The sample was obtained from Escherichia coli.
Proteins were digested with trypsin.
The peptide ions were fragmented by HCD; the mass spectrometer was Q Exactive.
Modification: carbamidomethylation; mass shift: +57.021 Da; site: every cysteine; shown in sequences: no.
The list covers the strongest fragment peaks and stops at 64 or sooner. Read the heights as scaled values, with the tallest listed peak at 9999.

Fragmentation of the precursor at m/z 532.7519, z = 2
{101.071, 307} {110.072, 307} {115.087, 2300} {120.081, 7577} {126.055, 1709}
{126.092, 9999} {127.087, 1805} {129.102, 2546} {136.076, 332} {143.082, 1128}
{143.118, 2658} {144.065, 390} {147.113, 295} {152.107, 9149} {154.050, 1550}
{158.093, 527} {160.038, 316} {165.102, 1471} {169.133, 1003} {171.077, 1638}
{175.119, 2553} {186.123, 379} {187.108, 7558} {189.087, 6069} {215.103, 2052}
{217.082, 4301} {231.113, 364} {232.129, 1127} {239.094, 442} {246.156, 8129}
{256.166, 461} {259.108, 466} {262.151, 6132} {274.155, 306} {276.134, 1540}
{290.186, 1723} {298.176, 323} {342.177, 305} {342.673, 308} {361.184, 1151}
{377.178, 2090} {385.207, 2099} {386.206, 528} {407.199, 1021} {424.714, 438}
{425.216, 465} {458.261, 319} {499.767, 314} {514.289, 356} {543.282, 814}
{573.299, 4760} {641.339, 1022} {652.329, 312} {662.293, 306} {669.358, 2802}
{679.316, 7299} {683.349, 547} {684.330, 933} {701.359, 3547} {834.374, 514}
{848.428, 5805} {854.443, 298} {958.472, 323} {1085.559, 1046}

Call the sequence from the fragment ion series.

Neutral mass 1063.489 Da (precursor m/z 532.7519, 2+).

y series, read from the C-terminus, beginning at water plus a proton (19.018):
y1 175.119: +156.101 = R
y2 262.151: +87.032 = S
y3 377.178: +115.027 = D
y? 573.299: +196.121 = a gap (could be P + V, in either order)
y? 701.359: +128.060 = Q
y? 848.428: +147.069 = F
What is left from the last y ion to MH+: 216.07 = a gap (could be D + T, or E + S, in either order)

The steps fix {216.07}FQ{196.121}DSR, where a mass stands for residues that they leave open.

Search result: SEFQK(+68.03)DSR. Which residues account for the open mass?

- SE: calculated 216.075, observed 216.07
- K(+68.03): calculated 196.121, observed 196.121
The whole peptide comes to 1063.493 Da, against 1063.489 measured.

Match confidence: firm, 99%
Peak assignments: 101.071 [imm. Q], 120.081 [imm. F], 158.093 [y(1)-NH3], 175.119 [y(1)], 189.087 [a(2)], 217.082 [b(2)], 262.151 [y(2)], 342.177 [y(5)-H2O^2], 342.673 [y(5)-NH3^2], 377.178 [y(3)], 424.714 [y(6)^2], 425.216 [y(6)^2 M+1], 573.299 [y(4)], 683.349 [y(5)-H2O], 684.330 [y(5)-NH3], 701.359 [y(5)], 848.428 [y(6)]